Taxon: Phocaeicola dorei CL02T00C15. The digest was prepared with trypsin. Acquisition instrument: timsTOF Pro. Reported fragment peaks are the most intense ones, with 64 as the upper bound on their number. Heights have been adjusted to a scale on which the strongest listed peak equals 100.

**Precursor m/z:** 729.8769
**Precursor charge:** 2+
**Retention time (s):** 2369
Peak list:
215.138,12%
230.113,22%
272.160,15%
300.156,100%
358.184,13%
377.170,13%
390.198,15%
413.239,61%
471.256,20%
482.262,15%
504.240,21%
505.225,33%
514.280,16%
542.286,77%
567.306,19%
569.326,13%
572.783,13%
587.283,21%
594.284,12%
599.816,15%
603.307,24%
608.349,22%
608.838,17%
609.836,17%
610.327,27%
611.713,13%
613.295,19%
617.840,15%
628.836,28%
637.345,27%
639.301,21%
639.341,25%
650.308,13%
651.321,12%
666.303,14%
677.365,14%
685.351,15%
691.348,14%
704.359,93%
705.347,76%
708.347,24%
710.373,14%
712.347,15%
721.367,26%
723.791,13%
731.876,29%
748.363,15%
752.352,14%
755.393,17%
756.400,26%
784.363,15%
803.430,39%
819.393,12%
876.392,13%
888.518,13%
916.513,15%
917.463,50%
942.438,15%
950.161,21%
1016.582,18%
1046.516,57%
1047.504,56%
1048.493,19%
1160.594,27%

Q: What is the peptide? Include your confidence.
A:
1. DALLENVTVDANGK, 99%

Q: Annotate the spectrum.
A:
* 272.160 = a3
* 300.156 = b3
* 413.239 = b4
* 504.240 = y5
* 542.286 = b5
* 603.307 = y6
* 639.301 = b6-17
* 704.359 = y7
* 721.367 = parent-17(2+)
* 755.393 = b7
* 803.430 = y8
* 917.463 = y9
* 1046.516 = y10

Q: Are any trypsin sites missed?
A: No.

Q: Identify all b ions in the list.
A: b3, b4, b5 and b7.

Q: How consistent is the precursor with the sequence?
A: Compared with the calculated m/z (729.8754), the error amounts to +2.1 ppm.

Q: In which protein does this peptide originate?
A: Phosphoenolpyruvate carboxykinase (ATP) (pckA, A0A5C6KYV7), residues 302 to 315.